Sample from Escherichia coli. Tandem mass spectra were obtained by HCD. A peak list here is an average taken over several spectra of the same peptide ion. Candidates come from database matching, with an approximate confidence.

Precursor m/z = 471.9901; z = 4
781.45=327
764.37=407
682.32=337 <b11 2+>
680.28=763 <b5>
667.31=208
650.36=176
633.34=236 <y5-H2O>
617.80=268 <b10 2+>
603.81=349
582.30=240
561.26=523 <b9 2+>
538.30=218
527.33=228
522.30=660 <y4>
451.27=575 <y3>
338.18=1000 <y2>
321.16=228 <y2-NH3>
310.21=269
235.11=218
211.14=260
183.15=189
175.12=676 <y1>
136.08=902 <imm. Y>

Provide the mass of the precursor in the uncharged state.
1883.931 Da, found by subtracting 1.00728 from the m/z and multiplying the difference by 4.

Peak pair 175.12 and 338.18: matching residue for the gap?
The gap comes to 163.06. The residue that fits is tyrosine (Y), residue mass 163.06.

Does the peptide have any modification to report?
Yes - carbamidomethylation on C2.

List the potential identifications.
RC[Carbamidomethyl]FTDIRDGIEALYR, probability 0.99

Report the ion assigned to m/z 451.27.
Ion: y3. m/z: 451.27. Corresponds to the last 3 residues (LYR), charge 1+.